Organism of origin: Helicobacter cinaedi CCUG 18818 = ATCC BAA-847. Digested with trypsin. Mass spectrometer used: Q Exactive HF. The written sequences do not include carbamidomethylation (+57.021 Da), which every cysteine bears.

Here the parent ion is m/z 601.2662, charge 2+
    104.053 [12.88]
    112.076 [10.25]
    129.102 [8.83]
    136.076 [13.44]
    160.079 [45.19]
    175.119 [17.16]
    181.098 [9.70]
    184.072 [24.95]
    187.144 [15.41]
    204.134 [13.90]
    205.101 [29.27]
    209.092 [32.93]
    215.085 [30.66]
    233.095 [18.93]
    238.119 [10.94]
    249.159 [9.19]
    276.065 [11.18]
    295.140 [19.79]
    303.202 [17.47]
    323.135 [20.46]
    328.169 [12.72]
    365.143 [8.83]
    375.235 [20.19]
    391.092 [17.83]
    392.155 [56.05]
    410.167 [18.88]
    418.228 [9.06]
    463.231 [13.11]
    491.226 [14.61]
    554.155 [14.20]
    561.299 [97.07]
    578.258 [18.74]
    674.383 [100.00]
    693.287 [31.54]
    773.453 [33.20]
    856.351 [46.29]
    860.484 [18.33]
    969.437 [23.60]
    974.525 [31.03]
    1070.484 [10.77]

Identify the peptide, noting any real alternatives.
#1 MTLYDCDVGK | 0.99

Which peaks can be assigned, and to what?
imm M 104.053
y1-H2O 129.102
imm Y 136.076
y2 204.134
a2 205.101
b2-H2O 215.085
b2 233.095
y3 303.202
b3-H2O 328.169
DCD internal 391.092
y4 418.228
YDCD internal 554.155
y5 578.258
y6 693.287
y7 856.351
y8 969.437
y9 1070.484
Likely also present: EPGGSVIGESLR, charge 2, m/z 600.82; its peaks: y1 175.119, y3 375.235, y5 561.299, y6 674.383, y7 773.453, y8 860.484, y10 974.525